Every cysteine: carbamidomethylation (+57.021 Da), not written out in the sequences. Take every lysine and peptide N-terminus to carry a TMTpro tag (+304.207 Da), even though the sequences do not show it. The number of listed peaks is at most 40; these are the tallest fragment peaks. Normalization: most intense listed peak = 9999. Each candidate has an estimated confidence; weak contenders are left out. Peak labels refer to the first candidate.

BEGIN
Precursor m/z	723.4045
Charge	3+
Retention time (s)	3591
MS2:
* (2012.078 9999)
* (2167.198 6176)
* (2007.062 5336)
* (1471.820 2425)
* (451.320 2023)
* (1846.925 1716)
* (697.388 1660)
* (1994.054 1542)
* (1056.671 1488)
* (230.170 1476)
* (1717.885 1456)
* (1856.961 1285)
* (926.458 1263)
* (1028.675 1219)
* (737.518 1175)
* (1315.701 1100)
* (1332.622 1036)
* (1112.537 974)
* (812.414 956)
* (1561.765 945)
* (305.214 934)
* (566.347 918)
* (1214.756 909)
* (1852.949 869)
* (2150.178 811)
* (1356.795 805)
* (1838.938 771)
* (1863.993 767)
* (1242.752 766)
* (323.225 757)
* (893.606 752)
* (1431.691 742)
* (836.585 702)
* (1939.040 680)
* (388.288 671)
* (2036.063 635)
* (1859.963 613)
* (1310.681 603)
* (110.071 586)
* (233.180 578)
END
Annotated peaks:
cleaved tag	305.214
y1	451.320
y2	566.347
y3	697.388
b1	737.518
y4	812.414
b2	836.585
b3	893.606
y5	926.458
a4	1028.675
b4	1056.671
y6	1112.537
a5	1214.756
b5	1242.752
y8	1332.622
b6	1356.795
y9	1431.691
b7	1471.820
b9	1717.885
Best hit: KVGYWNDMDK (99%)
Modifications: only the fixed ones
Monoisotopic mass: 2167.1917 Da
Cleavages seen: 9 of 9
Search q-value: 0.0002
Measured neutral mass: 2167.192 Da
Order not fixed by the main ion series: none

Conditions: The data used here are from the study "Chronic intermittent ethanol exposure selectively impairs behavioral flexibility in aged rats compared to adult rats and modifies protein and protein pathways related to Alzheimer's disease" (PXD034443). The sample derives from Rattus norvegicus. Sample conditions: material: hippocampus; time: young adult (8 weeks old at start); tmt mix: ethanol gavage and water gavage rats; fraction: 12. Cleaved with trypsin. The instrument was Q Exactive HF.